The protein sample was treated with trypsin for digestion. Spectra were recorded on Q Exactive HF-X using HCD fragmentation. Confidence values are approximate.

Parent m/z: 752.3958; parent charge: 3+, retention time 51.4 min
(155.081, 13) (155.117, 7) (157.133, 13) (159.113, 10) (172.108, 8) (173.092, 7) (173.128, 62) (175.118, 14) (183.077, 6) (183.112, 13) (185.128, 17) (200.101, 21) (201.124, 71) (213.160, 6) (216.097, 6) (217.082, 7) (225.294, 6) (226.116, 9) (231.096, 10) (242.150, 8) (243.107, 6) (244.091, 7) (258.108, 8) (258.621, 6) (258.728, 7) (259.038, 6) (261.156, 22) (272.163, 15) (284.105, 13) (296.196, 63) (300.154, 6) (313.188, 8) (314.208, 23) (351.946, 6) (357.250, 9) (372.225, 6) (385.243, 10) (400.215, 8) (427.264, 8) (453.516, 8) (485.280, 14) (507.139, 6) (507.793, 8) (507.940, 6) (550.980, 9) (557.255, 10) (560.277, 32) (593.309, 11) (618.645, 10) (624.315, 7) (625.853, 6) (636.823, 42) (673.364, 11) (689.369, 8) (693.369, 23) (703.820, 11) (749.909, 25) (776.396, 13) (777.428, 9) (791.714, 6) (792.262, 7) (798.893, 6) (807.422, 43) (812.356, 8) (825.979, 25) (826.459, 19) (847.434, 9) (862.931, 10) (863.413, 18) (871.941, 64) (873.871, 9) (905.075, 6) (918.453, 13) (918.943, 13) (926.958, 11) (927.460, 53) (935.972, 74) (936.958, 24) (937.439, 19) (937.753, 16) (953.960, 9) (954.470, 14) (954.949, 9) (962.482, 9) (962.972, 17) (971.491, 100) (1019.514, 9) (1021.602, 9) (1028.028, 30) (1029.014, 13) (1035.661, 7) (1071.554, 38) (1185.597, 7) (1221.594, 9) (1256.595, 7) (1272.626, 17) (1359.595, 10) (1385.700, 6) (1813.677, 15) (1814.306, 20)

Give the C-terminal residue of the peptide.
Lysine [K].

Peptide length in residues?
Residues: 20.

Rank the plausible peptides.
{"LSLAQEDLISNRNQIGNQNK": "secure"}

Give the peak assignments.
internal LA-CO 157.133, internal AQ-CO 172.108, a2 173.128, b2-H2O 183.112, internal LA 185.128, internal AQ 200.101, b2 201.124, internal QI 242.150, internal NQ 243.107, internal QE 258.108, y2 261.156, internal SLA 272.163, b3-H2O 296.196, internal LAQ 313.188, b3 314.208, a4 357.250, b4 385.243, y5 560.277, y10++ 593.309, y11++ 636.823, y6 673.364, y12++ 693.369, y13++ 749.909, y14++ 807.422, y15-H2O++ 862.931, y15++ 871.941, y16-H2O++ 926.958, y16-NH3++ 927.460, y16++ 935.972, y17-H2O++ 962.482, y17-NH3++ 962.972, y17++ 971.491, y18-NH3++ 1019.514, y18++ 1028.028, y9 1071.554, y10 1185.597, y11 1272.626

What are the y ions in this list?
y2, y5, y6, y9, y10, y11, y12, y13, y14, y15, y16, y17 and y18.

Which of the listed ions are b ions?
b2, b3 and b4.